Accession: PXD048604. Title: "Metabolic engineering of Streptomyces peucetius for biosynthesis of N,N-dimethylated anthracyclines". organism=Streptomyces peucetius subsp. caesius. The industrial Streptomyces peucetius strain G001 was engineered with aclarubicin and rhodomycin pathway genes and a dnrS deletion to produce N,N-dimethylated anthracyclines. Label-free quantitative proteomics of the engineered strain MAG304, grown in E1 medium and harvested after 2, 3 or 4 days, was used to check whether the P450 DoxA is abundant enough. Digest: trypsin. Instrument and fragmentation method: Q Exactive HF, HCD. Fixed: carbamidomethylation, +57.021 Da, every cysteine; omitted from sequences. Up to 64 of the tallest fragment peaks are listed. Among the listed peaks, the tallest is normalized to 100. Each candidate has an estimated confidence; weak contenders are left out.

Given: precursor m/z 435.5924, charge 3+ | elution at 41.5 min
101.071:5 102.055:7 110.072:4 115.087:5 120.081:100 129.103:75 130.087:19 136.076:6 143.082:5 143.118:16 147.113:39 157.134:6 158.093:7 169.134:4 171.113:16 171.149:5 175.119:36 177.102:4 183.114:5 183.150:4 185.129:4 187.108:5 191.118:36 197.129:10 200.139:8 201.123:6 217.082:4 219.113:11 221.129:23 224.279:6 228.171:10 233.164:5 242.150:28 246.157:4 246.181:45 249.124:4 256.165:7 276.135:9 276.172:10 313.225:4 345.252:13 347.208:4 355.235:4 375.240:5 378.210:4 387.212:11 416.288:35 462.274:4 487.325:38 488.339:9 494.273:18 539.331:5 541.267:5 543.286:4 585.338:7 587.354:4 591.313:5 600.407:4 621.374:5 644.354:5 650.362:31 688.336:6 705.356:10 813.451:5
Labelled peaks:
147.113  y1+ +K
246.181  y2+ +V
345.252  y3+ +V
416.288  y4+ +A
487.325  y5+ +A
600.407  y6+ +L
276.172  b2+ +FK
375.240  b3+ +V
462.274  b4+ +S
591.313  b5+ +E
705.356  b6+ +N
129.103  y1-H2O+
130.087  y1-NH3+
228.171  y2-H2O+
688.336  b6-NH3+
242.150  int. AAV
256.165  int. LAA
355.235  int. LAAV
102.055  Imm-E
120.081  Imm-F
Peptide matches: {"FKVSENLAAVVK": "high, 99%"}
Molecular formula: C60H101N15O17
Intensity explained: 55%
Cleavages seen: 10 of 11
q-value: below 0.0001
Source protein: 3-hydroxyacyl-CoA dehydrogenase NAD-binding domain-containing protein (OGH68_29135, A0ABY6IHF2)
Position in protein: 590-601
Neutral mass: 1303.755 Da